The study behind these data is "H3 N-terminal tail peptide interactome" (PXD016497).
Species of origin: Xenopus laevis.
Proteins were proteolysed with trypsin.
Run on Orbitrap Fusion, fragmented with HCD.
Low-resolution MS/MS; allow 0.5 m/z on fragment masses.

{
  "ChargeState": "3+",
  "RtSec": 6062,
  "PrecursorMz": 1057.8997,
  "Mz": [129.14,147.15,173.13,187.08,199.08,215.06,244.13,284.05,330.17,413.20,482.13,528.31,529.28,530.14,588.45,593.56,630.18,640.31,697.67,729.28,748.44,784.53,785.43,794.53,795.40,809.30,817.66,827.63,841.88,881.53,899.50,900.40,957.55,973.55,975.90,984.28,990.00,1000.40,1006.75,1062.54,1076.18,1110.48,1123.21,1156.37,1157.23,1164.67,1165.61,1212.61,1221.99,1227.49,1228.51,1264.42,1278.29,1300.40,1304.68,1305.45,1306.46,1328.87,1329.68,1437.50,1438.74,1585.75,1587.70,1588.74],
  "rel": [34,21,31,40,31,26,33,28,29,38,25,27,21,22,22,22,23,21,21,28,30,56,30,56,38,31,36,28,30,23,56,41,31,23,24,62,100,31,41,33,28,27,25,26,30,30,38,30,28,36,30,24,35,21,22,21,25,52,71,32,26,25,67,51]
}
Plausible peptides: {"TLDVTVEKPEDPLFPADELYGIVGANLKK": 0.99}
Formula: C145H231N33O46
Precursor mass error: +0.7 ppm
Matched intensity: 42%
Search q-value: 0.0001
Observed mass: 3170.677 Da
What each peak is: 147.15 y1 | 187.08 a2 | 215.06 b2 | 330.17 b3 | 530.14 b5 | 588.45 y11^2 | 630.18 y6 | 729.28 y7 | 794.53 y15^2 | 841.88 b15^2 | 881.53 y24^3 or y9-H2O | 899.50 y9 | 900.40 y9 M+1 | 990.00 b18-H2O^2 | 1062.54 y10 | 1165.61 b21^2 | 1221.99 b22^2 | 1227.49 b11 | 1228.51 b11 M+1 | 1300.40 b24^2 | 1304.68 y12 | 1306.46 b12-H2O | 1437.50 b13 | 1587.70 y15 | 1588.74 y15 M+1